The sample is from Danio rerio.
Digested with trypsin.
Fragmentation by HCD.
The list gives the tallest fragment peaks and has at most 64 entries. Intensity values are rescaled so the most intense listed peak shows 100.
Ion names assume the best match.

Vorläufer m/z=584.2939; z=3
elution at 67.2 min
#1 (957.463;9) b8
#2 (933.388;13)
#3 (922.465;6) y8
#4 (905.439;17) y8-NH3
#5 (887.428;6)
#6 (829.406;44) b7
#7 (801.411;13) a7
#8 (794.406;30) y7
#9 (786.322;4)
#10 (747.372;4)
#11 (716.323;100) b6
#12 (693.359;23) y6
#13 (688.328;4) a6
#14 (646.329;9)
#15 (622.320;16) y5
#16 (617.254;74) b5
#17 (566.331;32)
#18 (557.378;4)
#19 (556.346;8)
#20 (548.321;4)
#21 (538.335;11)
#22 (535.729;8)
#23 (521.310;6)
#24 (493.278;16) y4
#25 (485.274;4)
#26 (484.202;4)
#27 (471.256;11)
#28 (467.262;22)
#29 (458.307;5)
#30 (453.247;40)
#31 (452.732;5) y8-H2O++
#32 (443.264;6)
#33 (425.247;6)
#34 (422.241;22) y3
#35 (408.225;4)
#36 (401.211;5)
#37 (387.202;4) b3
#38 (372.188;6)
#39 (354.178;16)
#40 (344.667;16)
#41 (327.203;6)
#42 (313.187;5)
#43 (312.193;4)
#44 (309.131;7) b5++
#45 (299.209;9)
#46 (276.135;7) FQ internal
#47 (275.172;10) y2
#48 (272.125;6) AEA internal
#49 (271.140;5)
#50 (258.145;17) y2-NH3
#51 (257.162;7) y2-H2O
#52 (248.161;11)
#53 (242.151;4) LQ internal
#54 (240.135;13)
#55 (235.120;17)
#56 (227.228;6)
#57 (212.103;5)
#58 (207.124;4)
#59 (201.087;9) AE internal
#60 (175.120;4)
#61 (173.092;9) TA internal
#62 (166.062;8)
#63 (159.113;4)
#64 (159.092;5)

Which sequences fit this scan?
  TERDDVLQTAEAFQK - confident

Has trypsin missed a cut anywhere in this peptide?
The sequence shows 1: after R3.

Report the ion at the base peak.
Assignment for m/z 716.323: b6, i.e. the first 6 residues (TERDDV), charge 1+.